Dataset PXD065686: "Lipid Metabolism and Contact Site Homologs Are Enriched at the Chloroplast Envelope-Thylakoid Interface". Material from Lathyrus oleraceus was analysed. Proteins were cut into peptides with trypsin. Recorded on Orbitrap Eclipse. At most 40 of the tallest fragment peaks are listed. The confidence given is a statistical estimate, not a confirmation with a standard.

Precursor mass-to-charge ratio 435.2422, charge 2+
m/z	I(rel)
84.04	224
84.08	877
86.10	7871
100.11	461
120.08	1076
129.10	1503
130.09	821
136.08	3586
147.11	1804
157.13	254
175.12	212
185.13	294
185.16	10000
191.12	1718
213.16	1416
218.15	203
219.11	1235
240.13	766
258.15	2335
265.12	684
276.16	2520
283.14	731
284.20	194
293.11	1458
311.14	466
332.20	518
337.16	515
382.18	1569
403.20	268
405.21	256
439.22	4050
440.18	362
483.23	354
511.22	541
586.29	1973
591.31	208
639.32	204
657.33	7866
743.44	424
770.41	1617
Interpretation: VIAFYEK
Estimated probability: 99%
Mods: none; Monoisotopic mass: 868.4695 Da; Precursor error: +0.5 ppm; Matched intensity: 94%; Bonds covered: 6 of 6; Source protein: lactoylglutathione lyase (KIW84_050742, A0A9D4WKA8); Organism: Pisum sativum; Residues the ladder does not order: none
What each peak is:
Imm-E-H2O 84.04
Imm-K-NH3 84.08
Imm-L/I 86.10
Imm-F 120.08
y1-H2O 129.10
y1-NH3 130.09
Imm-Y 136.08
y1 147.11
int(IA-CO) 157.13
int(IA) 185.13
a2 185.16
int(AF-CO) 191.12
b2 213.16
int(AF) 219.11
y2-H2O 258.15
int(YE-CO) 265.12
y2 276.16
int(FY-CO) 283.14
b3 284.20
int(YE) 293.11
int(FY) 311.14
int(IAF) 332.20
int(AFY) 382.18
y3 439.22
int(FYE) 440.18
int(AFYE) 511.22
y4 586.29
y5-H2O 639.32
y5 657.33
y6 770.41